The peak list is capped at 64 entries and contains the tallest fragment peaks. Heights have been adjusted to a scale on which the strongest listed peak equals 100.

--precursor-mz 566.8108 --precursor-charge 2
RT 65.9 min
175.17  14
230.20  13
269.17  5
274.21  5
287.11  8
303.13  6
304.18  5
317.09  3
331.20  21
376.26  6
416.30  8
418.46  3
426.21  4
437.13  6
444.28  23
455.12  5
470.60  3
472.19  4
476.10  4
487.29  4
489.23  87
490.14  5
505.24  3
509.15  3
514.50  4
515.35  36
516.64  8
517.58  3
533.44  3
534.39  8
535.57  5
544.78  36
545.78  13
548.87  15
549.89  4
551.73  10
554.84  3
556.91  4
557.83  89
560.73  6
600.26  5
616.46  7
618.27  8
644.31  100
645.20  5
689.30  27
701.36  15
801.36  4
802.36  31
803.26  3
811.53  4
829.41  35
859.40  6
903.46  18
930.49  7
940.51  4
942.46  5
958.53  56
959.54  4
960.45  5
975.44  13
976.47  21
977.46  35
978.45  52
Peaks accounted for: 175.17 -> y(1), 304.18 -> y(2), 489.23 -> y(4), 618.27 -> y(5), 689.30 -> y(6), 802.36 -> y(7), 331.20 -> b(1), 444.28 -> b(2), 515.35 -> b(3), 644.31 -> b(4), 701.36 -> b(5), 829.41 -> b(6), 958.53 -> b(7), 287.11 -> y(2)-17, 472.19 -> y(4)-17, 600.26 -> y(5)-18, 426.21 -> b(2)-18, 811.53 -> b(6)-18, 940.51 -> b(7)-18, 303.13 -> a(1), 416.30 -> a(2), 487.29 -> a(3), 930.49 -> a(7), 557.83 -> precursor-18^2+, 490.14 -> y(4) isotope, 645.20 -> b(4) isotope, 803.26 -> y(7) isotope, 959.54 -> b(7) isotope
Sequence: (tmt)-TIAEGQER, 99%
Modifications: a TMT 6/10/11-plex tag on the N-terminus; Molecular formula: C44[13C]4H82N13[15N]O17; Monoisotopic mass: 1131.6087 Da; Precursor error: -1.5 ppm; Bonds covered: 7 of 7; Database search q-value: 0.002; Observed mass: 1131.607 Da; Termini: one end was not made by the enzyme; Residues whose order the peaks leave open: none

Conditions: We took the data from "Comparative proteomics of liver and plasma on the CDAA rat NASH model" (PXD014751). The sample was prepared from Rattus norvegicus. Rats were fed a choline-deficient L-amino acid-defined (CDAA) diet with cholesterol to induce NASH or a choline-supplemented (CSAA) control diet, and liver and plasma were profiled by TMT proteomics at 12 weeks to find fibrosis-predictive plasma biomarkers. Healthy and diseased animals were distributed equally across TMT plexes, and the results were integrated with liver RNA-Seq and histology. Sample details: strain: Han Wistar (RjHan:WI); time: 12 weeks on diet; diet: CDAA and CSAA animals mixed in one TMT plex. The sample was digested using trypsin. Which instrument and fragmentation? Orbitrap Fusion Lumos and CID. Fragment m/z values are accurate only to about 0.5.